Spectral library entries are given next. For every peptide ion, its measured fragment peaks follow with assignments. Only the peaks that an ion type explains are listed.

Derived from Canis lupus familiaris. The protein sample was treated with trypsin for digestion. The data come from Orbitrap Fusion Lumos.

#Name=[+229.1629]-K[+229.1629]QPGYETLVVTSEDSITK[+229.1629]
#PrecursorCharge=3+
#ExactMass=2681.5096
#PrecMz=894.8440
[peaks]
230.170(35) whole tag
376.276(31) y1
477.324(40) y2
587.427(10) b1
590.407(12) y3
622.856(37) b7-H2O(2+)
677.440(36) y4
715.488(16) b2
787.471(17) b10(2+)
792.468(20) y5
828.988(8) b11-H2O(2+)
921.506(12) y6
1003.544(13) b14(2+)
1008.544(21) y7
1109.586(36) y8
1161.668(59) b6
1208.653(19) y9
1262.716(100) b7
1307.727(13) y10
1357.789(20) b8-H2O
1375.801(85) b8
1474.870(63) b9
Confidence in the match: secure, 99%

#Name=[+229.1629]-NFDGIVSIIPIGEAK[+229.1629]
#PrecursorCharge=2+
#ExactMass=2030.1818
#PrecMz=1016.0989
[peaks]
230.170(56) whole tag
316.219(5) a1
344.213(24) b1
376.276(29) y1
397.210(5) int(PIGE)
447.313(42) y2
463.285(15) a2
491.281(10) b2
576.354(6) y3
606.309(58) b3
633.377(27) y4
663.330(35) b4
748.420(30) a5
776.415(46) b5
825.502(5) y6-H2O
843.514(100) y6
875.482(49) b6
944.505(23) b7-H2O
956.598(15) y7
962.514(34) b7
1057.591(13) b8-H2O
1075.598(17) b8
1156.709(8) y9
1188.684(23) b9
Confidence in the match: secure, 99%

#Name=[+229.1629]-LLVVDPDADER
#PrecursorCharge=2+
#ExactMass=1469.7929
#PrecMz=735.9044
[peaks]
158.092(3) y1-NH3
175.119(20) y1
213.087(5) int(DP)
230.170(37) whole tag
284.125(3) int(PDA)
286.151(2) y2-H2O
304.162(91) y2
315.260(18) a1
343.255(35) b1
399.151(8) int(DPDA)
402.163(3) y3-NH3
419.189(2) y3
428.344(5) a2
456.339(42) b2
490.226(37) y4
527.413(5) a3
555.407(31) b3
654.476(13) b4
685.280(5) y6-NH3
702.307(100) y6
769.503(62) b5
817.334(3) y7
916.401(3) y8
981.581(7) b7
1015.471(5) y9
1128.554(8) y10
1167.648(6) b9
Confidence in the match: secure, 99%

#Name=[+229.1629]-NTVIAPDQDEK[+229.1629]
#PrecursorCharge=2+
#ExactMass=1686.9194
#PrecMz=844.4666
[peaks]
230.170(79) whole tag
344.212(45) b1
376.276(42) y1
417.268(18) a2
445.261(52) b2
505.319(69) y2
526.318(25) b3-H2O
544.330(100) b3
657.414(77) b4
728.452(59) b5
748.404(30) y4
835.952(19) parent-NH3(2+)
960.484(91) y6
1031.520(49) y7
1144.609(39) y8
Confidence in the match: secure, 99%

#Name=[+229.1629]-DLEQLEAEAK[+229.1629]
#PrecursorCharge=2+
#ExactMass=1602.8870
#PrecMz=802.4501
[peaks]
230.169(100) whole tag
345.196(19) b1
376.274(40) y1
429.301(6) y2-H2O
430.284(7) a2
447.311(18) y2
559.329(8) a3
576.354(8) y3
587.321(31) b3
647.390(15) y4
715.379(16) b4
776.430(11) y5
793.444(6) parent-H2O(2+)
828.460(6) b5
889.518(6) y6
957.501(25) b6
1017.570(10) y7
1028.543(7) b7
1146.623(7) y8
1157.584(12) b8
Confidence in the match: secure, 99%

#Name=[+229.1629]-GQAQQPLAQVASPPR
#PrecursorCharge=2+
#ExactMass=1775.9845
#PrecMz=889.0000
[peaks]
230.170(53) whole tag
287.193(19) b1
352.198(31) y3-NH3
369.226(41) y3
387.254(22) a2
410.240(19) int(QPLA)
415.251(37) b2
486.289(31) b3
586.355(25) a4
614.346(43) b4
714.407(26) a5
742.406(68) b5
880.491(50) parent-NH3(2+)
1035.595(100) y10
1151.634(23) b9
1321.757(30) b11
1362.745(38) y13
Confidence in the match: secure, 99%